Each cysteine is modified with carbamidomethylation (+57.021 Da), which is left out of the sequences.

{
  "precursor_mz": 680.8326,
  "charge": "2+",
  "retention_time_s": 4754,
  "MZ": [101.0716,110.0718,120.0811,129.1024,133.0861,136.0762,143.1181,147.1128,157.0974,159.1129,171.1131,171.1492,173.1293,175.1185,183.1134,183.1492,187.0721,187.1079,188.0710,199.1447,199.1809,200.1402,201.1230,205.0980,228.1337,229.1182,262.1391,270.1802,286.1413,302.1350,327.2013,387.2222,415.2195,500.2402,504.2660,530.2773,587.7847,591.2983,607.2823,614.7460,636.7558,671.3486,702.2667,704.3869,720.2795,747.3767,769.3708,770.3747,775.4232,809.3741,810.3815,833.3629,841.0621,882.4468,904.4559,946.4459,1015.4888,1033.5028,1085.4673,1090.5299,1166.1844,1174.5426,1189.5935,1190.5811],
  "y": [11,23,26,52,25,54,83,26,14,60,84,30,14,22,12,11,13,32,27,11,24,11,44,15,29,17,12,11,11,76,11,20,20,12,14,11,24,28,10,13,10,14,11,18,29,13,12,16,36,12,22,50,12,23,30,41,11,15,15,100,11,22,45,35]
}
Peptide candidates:
  SVDILLEM[Oxidation]CHK - 0.99
Modified residues: oxidation on M8; Chemical formula: C57H97N15O19S2; Calculated monoisotopic mass: 1359.6527 Da; Error: -1.5 ppm; Explained intensity: 30%; Cleavages seen: 6 of 10; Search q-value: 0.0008; Protein: T-complex protein 1 subunit delta (CCT4, P39078); Residues: 131-141; Neutral mass: 1359.651 Da
Identified fragments: 147.1128 is y1 | 720.2795 is y5 | 833.3629 is y6 | 946.4459 is y7 | 587.7847 is y9(2+) | 187.1079 is b2 | 302.1350 is b3 | 415.2195 is b4 | 129.1024 is y1-H2O | 702.2667 is y5-H2O | 769.3708 is y6-CH4SO | 882.4468 is y7-CH4SO | 159.1129 is a2 | 387.2222 is a4 | 110.0718 is imm. H

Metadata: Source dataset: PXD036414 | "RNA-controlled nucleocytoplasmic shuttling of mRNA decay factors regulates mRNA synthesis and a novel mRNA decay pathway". The sample derives from Saccharomyces cerevisiae. The digest was prepared with trypsin. The spectra come from Q Exactive, and fragmentation was by HCD.